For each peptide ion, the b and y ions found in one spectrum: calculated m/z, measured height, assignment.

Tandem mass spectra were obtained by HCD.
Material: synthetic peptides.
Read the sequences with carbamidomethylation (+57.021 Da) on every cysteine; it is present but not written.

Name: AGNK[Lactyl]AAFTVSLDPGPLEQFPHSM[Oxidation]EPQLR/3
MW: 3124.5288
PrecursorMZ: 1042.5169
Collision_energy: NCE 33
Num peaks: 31
129.066 2 b_2
175.119 25 y_1
243.109 14 b_3
288.203 9 y_2
416.262 4 y_3
443.225 51 b_4
513.314 60 y_4
514.262 30 b_5
555.772 6 y_9^2
585.299 23 b_6
629.306 2 y_10^2
642.357 10 y_5
693.335 3 y_11^2
732.367 12 b_7
789.392 9 y_6
833.415 6 b_8
862.925 13 y_14^2
876.424 19 y_7
891.436 7 y_15^2
939.962 100 y_16^2
997.475 4 y_17^2
1013.483 9 y_8
1054.017 5 y_18^2
1097.533 7 y_19^2
1110.536 80 y_9
1257.604 22 y_10
1306.644 4 y_23^2
1385.663 9 y_11
1419.674 10 b_26^2
1514.706 6 y_12
1878.917 6 y_16

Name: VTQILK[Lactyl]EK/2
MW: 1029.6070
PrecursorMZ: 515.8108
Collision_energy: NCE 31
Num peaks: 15
147.113 32 y_1
201.123 49 b_2
276.155 20 y_2
295.181 8 y_4^2
329.182 20 b_3
415.753 3 y_6^2
442.266 12 b_4
466.277 12 y_7^2
476.271 59 y_3
555.350 6 b_5
589.356 81 y_4
702.440 100 y_5
830.498 72 y_6
884.509 1 b_7
931.546 38 y_7

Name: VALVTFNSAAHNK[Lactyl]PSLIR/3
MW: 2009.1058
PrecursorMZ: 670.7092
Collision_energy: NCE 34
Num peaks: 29
171.113 88 b_2
175.119 39 y_1
284.197 65 b_3
288.203 7 y_2
383.265 9 b_4
393.248 5 y_6^2
401.287 3 y_3
488.319 4 y_4
518.799 27 y_8^2
554.317 12 y_9^2
585.372 71 y_5
589.836 10 y_10^2
633.352 19 y_11^2
690.373 42 y_12^2
763.907 40 y_13^2
785.488 28 y_6
805.420 6 b_15^2
814.431 100 y_14^2
863.965 37 y_15^2
899.531 66 y_7
920.507 13 y_16^2
956.026 9 y_17^2
1036.590 66 y_8
1107.627 50 y_9
1178.664 28 y_10
1265.696 19 y_11
1379.739 17 y_12
1526.807 6 y_13
1627.855 2 y_14

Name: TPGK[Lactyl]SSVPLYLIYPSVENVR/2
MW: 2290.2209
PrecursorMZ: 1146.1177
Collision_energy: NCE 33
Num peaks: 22
175.119 7 y_1
199.108 5 b_2
256.129 4 b_3
274.187 2 y_2
388.230 7 y_3
456.245 16 b_4
517.273 2 y_4
543.277 5 b_5
616.341 2 y_5
630.309 3 b_6
703.373 1 y_6
729.378 6 b_7
800.426 36 y_7
963.489 27 y_8
1076.573 16 y_9
1189.658 16 y_10
1352.721 13 y_11
1465.805 4 y_12
1562.858 100 y_13
1661.926 5 y_14
1748.958 7 y_15
1835.990 8 y_16

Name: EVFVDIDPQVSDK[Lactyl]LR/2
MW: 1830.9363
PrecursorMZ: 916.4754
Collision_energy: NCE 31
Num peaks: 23
175.119 21 y_1
229.118 48 b_2
288.203 5 y_2
376.187 29 b_3
475.255 7 b_4
488.319 10 y_3
507.783 9 y_8^2
565.296 2 y_9^2
590.282 13 b_5
603.346 7 y_4
690.378 19 y_5
703.366 3 b_6
789.446 5 y_6
851.954 1 y_14^2
915.446 7 b_8
1014.558 100 y_8
1043.504 2 b_9
1129.585 33 y_9
1142.573 3 b_10
1242.669 15 y_10
1357.696 34 y_11
1456.764 5 y_12
1603.833 2 y_13

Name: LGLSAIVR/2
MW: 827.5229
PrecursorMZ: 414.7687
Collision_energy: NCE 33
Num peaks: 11
171.113 19 b_2
175.119 27 y_1
274.187 6 y_2
284.197 5 b_3
371.229 3 b_4
387.271 11 y_3
442.266 3 b_5
458.309 27 y_4
545.341 100 y_5
658.425 30 y_6
715.446 88 y_7

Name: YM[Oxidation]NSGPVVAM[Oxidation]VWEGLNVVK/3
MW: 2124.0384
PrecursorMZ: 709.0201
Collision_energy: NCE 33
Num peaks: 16
147.113 41 y_1
173.128 49 y_3^2
246.181 16 y_2
311.106 15 b_2
425.149 13 b_3
459.293 17 y_4
569.202 15 b_5
572.377 13 y_5
629.398 53 y_6
758.441 62 y_7
765.324 41 b_7
864.392 19 b_8
935.429 17 b_9
944.520 100 y_8
1043.588 34 y_9
1082.464 13 b_10

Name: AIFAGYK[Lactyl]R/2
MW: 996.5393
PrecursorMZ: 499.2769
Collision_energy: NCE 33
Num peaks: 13
175.119 17 y_1
185.128 29 b_2
298.164 1 y_4^2
332.197 9 b_3
333.682 2 y_5^2
375.235 5 y_2
403.234 1 b_4
407.216 2 y_6^2
538.298 9 y_3
595.320 83 y_4
666.357 74 y_5
813.425 100 y_6
926.509 1 y_7